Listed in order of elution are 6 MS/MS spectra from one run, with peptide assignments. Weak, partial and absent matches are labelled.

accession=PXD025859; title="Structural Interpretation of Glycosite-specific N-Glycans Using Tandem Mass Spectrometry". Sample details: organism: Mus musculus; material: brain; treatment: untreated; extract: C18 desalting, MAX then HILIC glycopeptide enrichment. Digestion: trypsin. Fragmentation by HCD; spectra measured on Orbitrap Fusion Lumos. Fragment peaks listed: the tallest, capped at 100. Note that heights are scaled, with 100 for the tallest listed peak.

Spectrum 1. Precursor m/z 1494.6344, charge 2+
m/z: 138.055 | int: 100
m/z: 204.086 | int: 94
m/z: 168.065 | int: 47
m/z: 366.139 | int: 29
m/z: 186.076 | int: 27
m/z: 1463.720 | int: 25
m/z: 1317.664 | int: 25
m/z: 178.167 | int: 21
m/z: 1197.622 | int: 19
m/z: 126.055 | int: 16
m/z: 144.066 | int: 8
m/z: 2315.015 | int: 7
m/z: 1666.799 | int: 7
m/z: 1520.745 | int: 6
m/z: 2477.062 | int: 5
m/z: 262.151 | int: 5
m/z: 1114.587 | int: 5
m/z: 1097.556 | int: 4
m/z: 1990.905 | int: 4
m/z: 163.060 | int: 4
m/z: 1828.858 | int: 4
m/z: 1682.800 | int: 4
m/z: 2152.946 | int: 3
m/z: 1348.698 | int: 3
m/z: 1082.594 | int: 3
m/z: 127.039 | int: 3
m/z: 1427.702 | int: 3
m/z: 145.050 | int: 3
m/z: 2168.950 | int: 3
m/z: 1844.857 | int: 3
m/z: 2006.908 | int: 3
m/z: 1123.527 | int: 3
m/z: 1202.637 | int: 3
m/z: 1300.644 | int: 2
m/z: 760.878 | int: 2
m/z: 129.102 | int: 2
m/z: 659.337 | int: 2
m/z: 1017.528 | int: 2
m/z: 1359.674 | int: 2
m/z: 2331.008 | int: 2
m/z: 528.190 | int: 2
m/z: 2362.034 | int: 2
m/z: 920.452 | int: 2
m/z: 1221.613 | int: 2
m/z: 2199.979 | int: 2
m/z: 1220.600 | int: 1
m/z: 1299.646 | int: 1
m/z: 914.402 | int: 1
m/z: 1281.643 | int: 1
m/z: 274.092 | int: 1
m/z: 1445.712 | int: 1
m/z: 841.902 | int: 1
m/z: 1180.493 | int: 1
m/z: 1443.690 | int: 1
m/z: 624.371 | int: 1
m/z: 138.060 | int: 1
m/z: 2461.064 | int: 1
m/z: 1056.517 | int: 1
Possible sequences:
1. DGKPLLNDSR plus an N-glycan near 1874 Da; its composition is open [0.90]
Fragment matches:
262.151: y2+
624.371: b6+
138.055: oxonium HexNAc fragment
144.066: oxonium HexNAc fragment
168.065: oxonium HexNAc-2H2O
186.076: oxonium HexNAc-H2O
204.086: oxonium HexNAc
366.139: oxonium HexHexNAc
528.190: oxonium Hex2HexNAc
659.337: Y1++
760.878: Y2++
841.902: Y3++
1114.587: Y0+
1317.664: Y1+
1463.720: Y1+Fuc+
1520.745: Y2+
1666.799: Y2+Fuc+
1682.800: Y3+
1844.857: Y4+
2006.908: Y5+

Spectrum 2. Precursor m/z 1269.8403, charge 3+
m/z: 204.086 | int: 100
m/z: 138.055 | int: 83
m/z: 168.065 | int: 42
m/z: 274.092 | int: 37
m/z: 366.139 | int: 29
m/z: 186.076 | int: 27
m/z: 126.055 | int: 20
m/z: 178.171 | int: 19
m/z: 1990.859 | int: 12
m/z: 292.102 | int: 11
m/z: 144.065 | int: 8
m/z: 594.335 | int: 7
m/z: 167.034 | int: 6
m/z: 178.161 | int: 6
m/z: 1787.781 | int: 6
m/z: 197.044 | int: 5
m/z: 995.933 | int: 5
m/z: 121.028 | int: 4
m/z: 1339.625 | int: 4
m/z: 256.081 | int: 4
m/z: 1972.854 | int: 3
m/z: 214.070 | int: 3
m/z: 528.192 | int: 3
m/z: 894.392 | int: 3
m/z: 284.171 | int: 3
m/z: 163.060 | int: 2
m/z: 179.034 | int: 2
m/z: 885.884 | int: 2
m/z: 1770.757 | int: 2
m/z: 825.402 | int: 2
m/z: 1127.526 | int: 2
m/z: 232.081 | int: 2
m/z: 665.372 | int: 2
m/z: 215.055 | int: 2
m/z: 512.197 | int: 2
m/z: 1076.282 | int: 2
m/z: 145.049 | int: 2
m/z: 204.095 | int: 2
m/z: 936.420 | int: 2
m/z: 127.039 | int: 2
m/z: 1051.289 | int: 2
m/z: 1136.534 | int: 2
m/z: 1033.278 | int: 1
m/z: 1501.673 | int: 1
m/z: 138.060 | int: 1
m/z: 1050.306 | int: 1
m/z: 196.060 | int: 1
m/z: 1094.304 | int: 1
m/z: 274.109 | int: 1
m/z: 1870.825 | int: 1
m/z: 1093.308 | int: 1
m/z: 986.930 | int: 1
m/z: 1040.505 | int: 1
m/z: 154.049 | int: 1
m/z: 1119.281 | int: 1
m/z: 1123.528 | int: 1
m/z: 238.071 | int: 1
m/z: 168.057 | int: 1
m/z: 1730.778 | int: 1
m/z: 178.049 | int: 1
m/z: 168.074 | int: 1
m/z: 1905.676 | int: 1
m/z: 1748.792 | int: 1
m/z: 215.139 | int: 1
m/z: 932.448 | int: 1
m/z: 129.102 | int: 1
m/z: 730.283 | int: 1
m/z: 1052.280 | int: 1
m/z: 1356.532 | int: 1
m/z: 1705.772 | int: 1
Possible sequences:
1. EIC(+57.02)SGN(+2018.71)SSQC(+57.02)APNVHK as its M+1 isotope [0.90]
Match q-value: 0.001
Order not fixed by the main ion series: E1-N6, S7-Q9, P12-V14, H15-K16
Fragment matches:
284.171: y2+
594.335: y5+
665.372: y6+
825.402: y7+
1127.526: y10+
129.102: y1-H2O+
730.283: b7-H2O+
215.139: a2+
138.055: oxonium HexNAc fragment
144.065: oxonium HexNAc fragment
168.065: oxonium HexNAc-2H2O
186.076: oxonium HexNAc-H2O
204.086: oxonium HexNAc
274.092: oxonium NeuAc-H2O
292.102: oxonium NeuAc
366.139: oxonium HexHexNAc
512.197: oxonium HexHexNAcFuc
528.192: oxonium Hex2HexNAc
894.392: Y0++
995.933: Y1++
1787.781: Y0+
1990.859: Y1+

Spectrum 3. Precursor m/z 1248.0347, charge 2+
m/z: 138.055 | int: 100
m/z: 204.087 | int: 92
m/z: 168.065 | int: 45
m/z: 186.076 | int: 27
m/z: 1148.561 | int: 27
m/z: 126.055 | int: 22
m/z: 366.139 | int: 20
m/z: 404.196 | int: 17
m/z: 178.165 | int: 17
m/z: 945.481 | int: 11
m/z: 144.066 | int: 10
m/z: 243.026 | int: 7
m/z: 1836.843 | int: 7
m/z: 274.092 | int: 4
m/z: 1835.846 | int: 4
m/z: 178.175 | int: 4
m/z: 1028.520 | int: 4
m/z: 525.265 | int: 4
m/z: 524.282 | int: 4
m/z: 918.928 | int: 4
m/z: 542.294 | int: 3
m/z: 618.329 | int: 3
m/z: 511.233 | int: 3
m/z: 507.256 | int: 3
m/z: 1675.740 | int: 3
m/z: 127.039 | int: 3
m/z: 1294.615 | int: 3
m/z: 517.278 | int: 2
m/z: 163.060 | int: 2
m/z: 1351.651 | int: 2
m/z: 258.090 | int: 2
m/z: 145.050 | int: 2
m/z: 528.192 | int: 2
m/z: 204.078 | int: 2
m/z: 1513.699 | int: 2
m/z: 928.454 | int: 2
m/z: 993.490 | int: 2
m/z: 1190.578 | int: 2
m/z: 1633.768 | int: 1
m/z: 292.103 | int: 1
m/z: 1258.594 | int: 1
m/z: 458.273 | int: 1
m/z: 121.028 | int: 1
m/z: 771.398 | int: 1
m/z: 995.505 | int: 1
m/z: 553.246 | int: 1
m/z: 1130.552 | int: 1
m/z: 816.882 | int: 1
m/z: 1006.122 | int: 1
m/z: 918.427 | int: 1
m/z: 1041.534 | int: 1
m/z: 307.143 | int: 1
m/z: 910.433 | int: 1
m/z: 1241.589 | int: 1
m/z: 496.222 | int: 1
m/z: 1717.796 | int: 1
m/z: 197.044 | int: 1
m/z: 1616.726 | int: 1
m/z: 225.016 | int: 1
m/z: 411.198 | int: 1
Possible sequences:
1. GGNVTLPC(+57.02)K, glycosylated (about 1550 Da of glycan, composition uncertain) [0.90]
Fragment matches:
307.143: y2+
404.196: y3+
517.278: y4+
618.329: y5+
542.294: b6+
411.198: b5-H2O+
524.282: b6-H2O+
525.265: b6-NH3+
138.055: oxonium HexNAc fragment
144.066: oxonium HexNAc fragment
168.065: oxonium HexNAc-2H2O
186.076: oxonium HexNAc-H2O
204.087: oxonium HexNAc
366.139: oxonium HexHexNAc
528.192: oxonium Hex2HexNAc
945.481: Y0+
1148.561: Y1+
1294.615: Y1+Fuc+
1351.651: Y2+
1513.699: Y3+
1675.740: Y4+
258.090: int PC(+57.02)

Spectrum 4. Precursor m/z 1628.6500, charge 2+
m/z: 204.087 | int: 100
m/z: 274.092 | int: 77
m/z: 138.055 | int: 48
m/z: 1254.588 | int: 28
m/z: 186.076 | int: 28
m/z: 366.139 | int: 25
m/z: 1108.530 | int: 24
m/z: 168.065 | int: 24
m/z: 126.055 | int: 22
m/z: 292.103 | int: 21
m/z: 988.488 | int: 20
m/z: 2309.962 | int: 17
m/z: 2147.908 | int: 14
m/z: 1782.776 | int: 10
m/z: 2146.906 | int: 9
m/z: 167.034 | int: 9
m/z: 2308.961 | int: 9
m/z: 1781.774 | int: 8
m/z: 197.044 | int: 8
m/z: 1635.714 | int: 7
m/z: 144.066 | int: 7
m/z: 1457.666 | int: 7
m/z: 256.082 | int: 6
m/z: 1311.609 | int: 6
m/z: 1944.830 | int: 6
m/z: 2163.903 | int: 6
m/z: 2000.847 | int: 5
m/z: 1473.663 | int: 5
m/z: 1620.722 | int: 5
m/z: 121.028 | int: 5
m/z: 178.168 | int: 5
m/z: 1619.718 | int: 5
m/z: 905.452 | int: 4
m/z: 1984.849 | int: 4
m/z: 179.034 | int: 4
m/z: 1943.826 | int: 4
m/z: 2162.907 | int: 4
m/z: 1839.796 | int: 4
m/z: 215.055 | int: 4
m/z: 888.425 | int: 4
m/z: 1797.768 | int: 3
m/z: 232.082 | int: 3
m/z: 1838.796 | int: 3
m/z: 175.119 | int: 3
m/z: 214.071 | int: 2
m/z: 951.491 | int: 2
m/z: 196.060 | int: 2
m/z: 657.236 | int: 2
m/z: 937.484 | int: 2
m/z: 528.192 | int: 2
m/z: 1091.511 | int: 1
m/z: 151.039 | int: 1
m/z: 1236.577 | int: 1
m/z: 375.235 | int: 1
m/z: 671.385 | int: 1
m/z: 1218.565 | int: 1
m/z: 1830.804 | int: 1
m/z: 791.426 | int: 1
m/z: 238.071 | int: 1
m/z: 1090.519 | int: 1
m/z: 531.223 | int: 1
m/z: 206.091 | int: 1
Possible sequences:
1. AMDN(+2350.83)VTVR [0.90]
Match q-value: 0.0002
Order not fixed by the main ion series: A1-V5, T6-V7
Fragment matches:
175.119: y1+
375.235: y3+
531.223: b5+
138.055: oxonium HexNAc fragment
144.066: oxonium HexNAc fragment
168.065: oxonium HexNAc-2H2O
186.076: oxonium HexNAc-H2O
204.087: oxonium HexNAc
274.092: oxonium NeuAc-H2O
292.103: oxonium NeuAc
366.139: oxonium HexHexNAc
528.192: oxonium Hex2HexNAc
657.236: oxonium HexHexNAcNeuAc
905.452: Y0+
1108.530: Y1+
1254.588: Y1+Fuc+
1311.609: Y2+
1457.666: Y2+Fuc+
1473.663: Y3+
1635.714: Y4+
1797.768: Y5+

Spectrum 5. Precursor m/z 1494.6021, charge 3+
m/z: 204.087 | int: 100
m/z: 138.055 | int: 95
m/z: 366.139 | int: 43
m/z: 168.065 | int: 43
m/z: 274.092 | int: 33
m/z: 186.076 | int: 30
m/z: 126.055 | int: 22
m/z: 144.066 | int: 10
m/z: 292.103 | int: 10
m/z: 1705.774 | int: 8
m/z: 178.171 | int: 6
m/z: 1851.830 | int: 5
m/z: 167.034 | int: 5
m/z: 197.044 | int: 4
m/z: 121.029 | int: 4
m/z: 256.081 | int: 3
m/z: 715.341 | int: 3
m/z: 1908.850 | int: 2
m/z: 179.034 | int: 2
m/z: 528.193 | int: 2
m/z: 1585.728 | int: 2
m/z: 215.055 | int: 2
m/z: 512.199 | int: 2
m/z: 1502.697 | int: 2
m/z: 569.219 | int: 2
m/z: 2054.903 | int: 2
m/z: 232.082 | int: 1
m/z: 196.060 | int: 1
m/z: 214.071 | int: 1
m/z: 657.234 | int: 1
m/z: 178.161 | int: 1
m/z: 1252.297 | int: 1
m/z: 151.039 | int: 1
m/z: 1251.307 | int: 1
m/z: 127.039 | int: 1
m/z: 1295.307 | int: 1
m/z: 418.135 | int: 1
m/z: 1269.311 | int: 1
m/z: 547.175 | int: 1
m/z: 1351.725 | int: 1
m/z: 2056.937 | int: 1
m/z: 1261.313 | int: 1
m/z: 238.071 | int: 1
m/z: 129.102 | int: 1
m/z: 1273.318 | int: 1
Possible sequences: none found

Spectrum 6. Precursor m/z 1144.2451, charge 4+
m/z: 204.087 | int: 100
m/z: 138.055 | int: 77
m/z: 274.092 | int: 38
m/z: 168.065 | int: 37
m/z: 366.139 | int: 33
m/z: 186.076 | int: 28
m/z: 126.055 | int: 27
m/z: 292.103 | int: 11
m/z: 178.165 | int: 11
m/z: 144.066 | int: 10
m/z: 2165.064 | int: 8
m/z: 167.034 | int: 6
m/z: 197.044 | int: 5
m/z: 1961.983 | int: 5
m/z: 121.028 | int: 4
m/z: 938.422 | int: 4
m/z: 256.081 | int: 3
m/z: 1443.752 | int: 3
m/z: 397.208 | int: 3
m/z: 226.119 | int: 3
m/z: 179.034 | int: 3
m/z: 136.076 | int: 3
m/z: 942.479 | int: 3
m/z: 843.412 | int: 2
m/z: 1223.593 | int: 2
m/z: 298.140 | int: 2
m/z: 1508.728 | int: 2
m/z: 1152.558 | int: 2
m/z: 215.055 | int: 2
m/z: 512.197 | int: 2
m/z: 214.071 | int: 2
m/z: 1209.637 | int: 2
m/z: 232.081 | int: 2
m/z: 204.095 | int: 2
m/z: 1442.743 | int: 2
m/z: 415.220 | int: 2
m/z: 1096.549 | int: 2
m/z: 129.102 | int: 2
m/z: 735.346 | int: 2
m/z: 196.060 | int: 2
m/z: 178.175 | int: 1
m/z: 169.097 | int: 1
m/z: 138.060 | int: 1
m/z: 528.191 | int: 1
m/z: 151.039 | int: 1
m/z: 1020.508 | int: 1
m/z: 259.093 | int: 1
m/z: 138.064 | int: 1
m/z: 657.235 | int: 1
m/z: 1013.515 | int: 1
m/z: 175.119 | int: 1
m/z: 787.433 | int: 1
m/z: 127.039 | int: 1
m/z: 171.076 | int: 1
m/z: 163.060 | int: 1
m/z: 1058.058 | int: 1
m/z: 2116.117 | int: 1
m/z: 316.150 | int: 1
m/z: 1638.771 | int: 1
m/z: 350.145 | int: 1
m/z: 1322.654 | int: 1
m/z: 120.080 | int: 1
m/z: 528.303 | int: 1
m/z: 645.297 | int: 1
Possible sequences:
1. DVTVIEGEVATISC(+57.02)QVNK with an N-glycan of about 2612 Da, composition not settled [0.90]
Fragment matches:
735.346: y6+
1020.508: y9+
316.150: b3+
415.220: b4+
528.303: b5+
843.412: b8+
942.479: b9+
1013.515: b10+
129.102: y1-H2O+
298.140: b3-H2O+
397.208: b4-H2O+
1096.549: b11-H2O+
1209.637: b12-H2O+
138.055: oxonium HexNAc fragment
144.066: oxonium HexNAc fragment
168.065: oxonium HexNAc-2H2O
186.076: oxonium HexNAc-H2O
204.087: oxonium HexNAc
274.092: oxonium NeuAc-H2O
292.103: oxonium NeuAc
366.139: oxonium HexHexNAc
512.197: oxonium HexHexNAcFuc
528.191: oxonium Hex2HexNAc
657.235: oxonium HexHexNAcNeuAc
1961.983: Y0+
2165.064: Y1+